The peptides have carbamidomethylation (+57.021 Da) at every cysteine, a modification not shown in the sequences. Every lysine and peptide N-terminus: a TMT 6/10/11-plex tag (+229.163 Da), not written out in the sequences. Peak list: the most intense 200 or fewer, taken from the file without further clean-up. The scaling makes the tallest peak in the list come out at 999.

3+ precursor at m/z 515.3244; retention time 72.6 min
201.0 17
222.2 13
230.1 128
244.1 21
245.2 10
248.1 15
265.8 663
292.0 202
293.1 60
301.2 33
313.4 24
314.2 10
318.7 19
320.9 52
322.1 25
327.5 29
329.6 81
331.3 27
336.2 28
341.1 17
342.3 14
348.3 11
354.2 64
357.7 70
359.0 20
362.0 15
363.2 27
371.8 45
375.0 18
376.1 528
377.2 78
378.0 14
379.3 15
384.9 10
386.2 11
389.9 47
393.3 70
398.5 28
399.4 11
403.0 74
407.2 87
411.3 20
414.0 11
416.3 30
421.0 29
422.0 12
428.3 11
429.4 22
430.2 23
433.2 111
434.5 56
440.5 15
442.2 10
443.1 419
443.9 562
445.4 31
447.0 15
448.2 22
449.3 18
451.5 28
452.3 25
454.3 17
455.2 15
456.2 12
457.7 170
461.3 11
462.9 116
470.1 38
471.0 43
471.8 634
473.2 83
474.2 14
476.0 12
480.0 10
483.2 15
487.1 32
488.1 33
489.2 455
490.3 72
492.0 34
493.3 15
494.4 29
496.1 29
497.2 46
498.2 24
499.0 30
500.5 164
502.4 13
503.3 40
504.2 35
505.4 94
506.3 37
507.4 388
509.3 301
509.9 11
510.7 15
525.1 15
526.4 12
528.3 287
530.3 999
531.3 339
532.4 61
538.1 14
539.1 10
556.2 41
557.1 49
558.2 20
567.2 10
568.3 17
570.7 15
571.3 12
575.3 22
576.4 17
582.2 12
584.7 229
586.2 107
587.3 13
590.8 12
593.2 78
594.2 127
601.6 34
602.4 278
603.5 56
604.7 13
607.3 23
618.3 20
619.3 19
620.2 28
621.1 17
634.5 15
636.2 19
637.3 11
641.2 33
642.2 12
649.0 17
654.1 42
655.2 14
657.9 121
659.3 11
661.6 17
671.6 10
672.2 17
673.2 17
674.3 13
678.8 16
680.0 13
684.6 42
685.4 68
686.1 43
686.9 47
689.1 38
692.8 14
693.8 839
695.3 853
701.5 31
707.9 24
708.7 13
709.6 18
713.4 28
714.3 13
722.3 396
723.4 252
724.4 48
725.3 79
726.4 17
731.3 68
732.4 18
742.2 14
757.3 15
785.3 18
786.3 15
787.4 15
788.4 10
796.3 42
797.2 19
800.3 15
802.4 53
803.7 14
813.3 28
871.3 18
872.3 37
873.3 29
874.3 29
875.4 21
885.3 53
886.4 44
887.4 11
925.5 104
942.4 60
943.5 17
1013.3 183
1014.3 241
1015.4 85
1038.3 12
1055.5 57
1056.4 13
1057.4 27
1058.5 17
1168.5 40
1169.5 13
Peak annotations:
  376.1 y1 +K
  489.2 y2 +L
  602.4 y3 +L
  802.4 y5 +AE
  331.3 b1 +T
  813.3 b6
  407.2 b6^2
  942.4 b7 +E
  471.8 b7^2
  1055.5 b8 +L
  528.3 b8^2
  584.7 b9^2 +L
  462.9 b7-H2O^2
  509.3 p-H2O^3
  377.2 y1+i
  490.3 y2+i
  603.5 y3+i
  943.5 b7+i
  1056.4 b8+i
Top candidate: TRPSAAELLK - very high
Modified residues: only the fixed ones
Elemental formula: C63[13C]8H124N16[15N]2O19
Calculated monoisotopic mass: 1542.9499 Da
Mass error: +0.9 ppm
Bonds covered: 6 of 9
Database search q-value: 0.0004
Protein's organism: Mus musculus
Measured neutral mass: 1542.951 Da
Order taken from the database: R2-A5

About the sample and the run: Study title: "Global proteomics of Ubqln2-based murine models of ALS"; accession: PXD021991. Organisms in this study: Homo sapiens and Mus musculus. Recorded for this sample: material: hippocampus; tmt channels: Ubqln2 knockout and wild type littermates mixed; method: TMT10-plex SPS-MS3, Orbitrap Fusion; fraction: 9. The sample was digested using trypsin. Fragmentation was carried out by CID. Fragments were measured at unit resolution, so match them within 0.5 m/z.